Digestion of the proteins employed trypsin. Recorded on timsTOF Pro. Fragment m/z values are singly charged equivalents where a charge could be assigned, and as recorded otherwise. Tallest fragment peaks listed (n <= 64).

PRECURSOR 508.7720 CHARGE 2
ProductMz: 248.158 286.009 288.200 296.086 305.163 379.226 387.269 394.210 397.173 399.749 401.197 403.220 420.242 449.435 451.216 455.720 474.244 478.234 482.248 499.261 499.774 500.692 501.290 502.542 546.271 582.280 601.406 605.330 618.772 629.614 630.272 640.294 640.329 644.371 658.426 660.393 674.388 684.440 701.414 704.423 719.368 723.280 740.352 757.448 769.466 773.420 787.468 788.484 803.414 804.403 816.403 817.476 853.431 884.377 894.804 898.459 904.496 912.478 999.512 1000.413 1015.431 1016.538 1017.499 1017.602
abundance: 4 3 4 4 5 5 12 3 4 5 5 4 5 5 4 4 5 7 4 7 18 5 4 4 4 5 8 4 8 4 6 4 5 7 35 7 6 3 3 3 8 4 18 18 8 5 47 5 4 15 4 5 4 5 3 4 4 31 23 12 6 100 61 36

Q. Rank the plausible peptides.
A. NDEGK(hib)VIR (90%)

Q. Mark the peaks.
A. 288.200 -> y2, 387.269 -> y3, 499.774 -> precursor-H2O++, 601.406 -> y4, 630.272 -> b5, 658.426 -> y5, 769.466 -> y6-H2O, 787.468 -> y6, 1016.538 -> precursor

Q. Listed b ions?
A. b5.